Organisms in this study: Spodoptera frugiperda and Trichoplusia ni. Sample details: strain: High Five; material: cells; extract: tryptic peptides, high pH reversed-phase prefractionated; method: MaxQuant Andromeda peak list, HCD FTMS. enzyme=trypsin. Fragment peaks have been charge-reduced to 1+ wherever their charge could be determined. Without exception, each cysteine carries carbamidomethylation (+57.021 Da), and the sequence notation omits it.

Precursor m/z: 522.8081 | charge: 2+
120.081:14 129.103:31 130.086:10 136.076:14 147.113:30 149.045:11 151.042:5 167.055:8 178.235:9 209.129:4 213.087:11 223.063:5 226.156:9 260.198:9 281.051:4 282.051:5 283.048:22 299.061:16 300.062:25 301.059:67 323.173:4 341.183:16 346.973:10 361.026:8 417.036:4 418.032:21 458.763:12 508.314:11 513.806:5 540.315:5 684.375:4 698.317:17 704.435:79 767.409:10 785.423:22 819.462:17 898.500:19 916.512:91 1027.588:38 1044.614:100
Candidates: {"KPDPVFTLK": "99%"}
Modifications: none; Formula: C50H81N11O13; Precursor error: +0.1 ppm; Matched intensity: 63%; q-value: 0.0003; Protein: WD repeat-containing protein 55 homolog (LOC113501471, A0A7E5WE32); Location: 203-211; Taxon: Trichoplusia ni
Fragment assignments:
immonium F 120.081
y1-H2O 129.103
y1-NH3 130.086
y1 147.113
b2-NH3 209.129
internal-PD 213.087
b2 226.156
y2 260.198
b3-H2O 323.173
b3 341.183
y8++ 458.763
y4 508.314
precursor-H2O++ 513.806
b6 684.375
y6 704.435
b7-H2O 767.409
b7 785.423
y7 819.462
b8 898.500
y8 916.512
precursor 1044.614